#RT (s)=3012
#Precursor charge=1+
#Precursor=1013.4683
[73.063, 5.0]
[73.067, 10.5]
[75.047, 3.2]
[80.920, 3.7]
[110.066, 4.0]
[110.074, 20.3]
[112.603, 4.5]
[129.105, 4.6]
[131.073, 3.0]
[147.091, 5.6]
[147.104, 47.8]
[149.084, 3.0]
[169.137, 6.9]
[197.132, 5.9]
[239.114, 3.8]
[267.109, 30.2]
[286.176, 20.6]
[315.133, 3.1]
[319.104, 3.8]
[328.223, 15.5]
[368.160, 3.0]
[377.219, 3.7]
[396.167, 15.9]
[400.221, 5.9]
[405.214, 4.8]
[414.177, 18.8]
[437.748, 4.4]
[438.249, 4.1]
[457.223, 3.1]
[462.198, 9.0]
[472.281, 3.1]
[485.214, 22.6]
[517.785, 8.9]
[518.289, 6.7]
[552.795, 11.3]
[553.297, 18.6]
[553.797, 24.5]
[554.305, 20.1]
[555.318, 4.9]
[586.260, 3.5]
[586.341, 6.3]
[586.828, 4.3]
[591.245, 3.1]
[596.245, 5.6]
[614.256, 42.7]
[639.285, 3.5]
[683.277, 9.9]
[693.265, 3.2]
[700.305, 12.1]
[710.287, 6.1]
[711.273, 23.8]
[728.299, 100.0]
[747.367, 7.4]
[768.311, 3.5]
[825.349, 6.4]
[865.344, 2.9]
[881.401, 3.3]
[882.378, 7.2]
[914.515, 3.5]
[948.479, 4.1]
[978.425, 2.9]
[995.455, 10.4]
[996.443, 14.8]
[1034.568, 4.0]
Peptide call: HEFAENPGL
Chance of being right: 99%
Chemical formula: C45H64N12O15 | Share of listed intensity explained: 51% | From protein: Phosphatidate phosphatase LPIN2 (LPIN2, Q92539) | Measured neutral mass: 1012.461 Da
Identified fragments: 239.114 a2; 267.109 b2; 286.176 y3; 400.221 y4; 414.177 b3; 462.198 int(FAEN); 485.214 b4; 586.260 a5; 596.245 b5-H2O; 614.256 b5; 700.305 a6; 710.287 b6-H2O; 711.273 b6-NH3; 728.299 b6; 747.367 y7; 825.349 b7; 865.344 b8-NH3; 882.378 b8; 995.455 precursor-H2O; 996.443 precursor-NH3

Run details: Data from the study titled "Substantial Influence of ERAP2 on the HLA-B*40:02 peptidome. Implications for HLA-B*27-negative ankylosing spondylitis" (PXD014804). Derived from Homo sapiens. The sample: strain: HMy2.C1R transfected with HLA-B*40:02; material: B lymphoblastoid cells; extract: HLA class I-bound peptides (W6/32 immunoaffinity, acid elution). Which protease was used? None; the peptides were measured undigested. MS instrument: Q Exactive | fragmentation: HCD.